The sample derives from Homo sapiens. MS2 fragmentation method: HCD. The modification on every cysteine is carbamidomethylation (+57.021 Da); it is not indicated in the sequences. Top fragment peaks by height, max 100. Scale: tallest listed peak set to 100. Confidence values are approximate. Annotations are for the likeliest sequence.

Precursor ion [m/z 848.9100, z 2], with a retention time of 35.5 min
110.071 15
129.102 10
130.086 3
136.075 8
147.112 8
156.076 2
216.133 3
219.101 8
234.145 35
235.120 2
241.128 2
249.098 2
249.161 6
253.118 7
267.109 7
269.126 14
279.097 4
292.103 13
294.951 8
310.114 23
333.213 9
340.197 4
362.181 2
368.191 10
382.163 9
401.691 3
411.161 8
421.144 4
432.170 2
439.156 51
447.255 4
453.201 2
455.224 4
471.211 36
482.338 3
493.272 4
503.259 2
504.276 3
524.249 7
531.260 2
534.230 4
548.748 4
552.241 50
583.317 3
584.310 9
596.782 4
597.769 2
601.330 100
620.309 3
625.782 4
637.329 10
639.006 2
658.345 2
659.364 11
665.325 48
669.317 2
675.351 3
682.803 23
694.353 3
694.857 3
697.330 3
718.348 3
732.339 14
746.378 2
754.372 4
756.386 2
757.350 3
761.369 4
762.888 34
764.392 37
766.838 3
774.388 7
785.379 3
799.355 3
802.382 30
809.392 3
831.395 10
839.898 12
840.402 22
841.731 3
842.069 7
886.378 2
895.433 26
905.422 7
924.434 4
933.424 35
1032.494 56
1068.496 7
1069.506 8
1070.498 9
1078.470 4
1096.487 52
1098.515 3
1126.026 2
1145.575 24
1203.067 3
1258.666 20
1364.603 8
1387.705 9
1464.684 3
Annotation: y6 (601.330) | y9 (1032.494) | b9 (1096.487) | b4 (439.156) | b5 (552.241) | b6 (665.325) | y7 (764.392) | b8 (933.424) | y2 (234.145) | y13++ (762.888) | b7 (802.382) | y8 (895.433) | y10 (1145.575) | b12++ (682.803) | b3 (310.114) | prec-NH3++ (840.402) | y11 (1258.666) | immonium H (110.071) | b13++ (732.339) | internal PGN (269.126) | b3-H2O (292.103) | prec-H2O++ (839.898) | internal PGNV (368.191) | a6 (637.329) | y1-H2O (129.102) | y12 (1387.705) | y3 (333.213) | a4 (411.161) | b12 (1364.603) | y1 (147.112) | immonium Y (136.075) | a9 iso1 (1069.506) | internal HE (267.109) | a9 (1068.496) | a7 (774.388) | a8 (905.422) | a5 (524.249) | b11++ (625.782) | b9++ (548.748) | y4 (447.255) | b4-H2O (421.144) | internal HELL (493.272) | y13-NH3++ (754.372) | internal PGNVS (455.224) | b9-H2O (1078.470) | b5-H2O (534.230) | y12++ iso1 (694.857) | y2-H2O (216.133) | y5 (504.276) | b7++ (401.691) | y12++ (694.353) | y1-NH3 (130.086) | y6-H2O (583.317) | y7-H2O (746.378) | internal HE-H2O (249.098) | internal HMY (432.170)
First choice: GDHELLHMYPGNVSK
Estimated probability: 99%
PTMs: none; Elemental formula: C74H113N21O23S; Bond coverage: 13 of 14; Protein: DNA polymerase subunit gamma-2 (POLG2, Q9UHN1); Neutral mass: 1695.805 Da; Order not fixed by the main ion series: G1-D2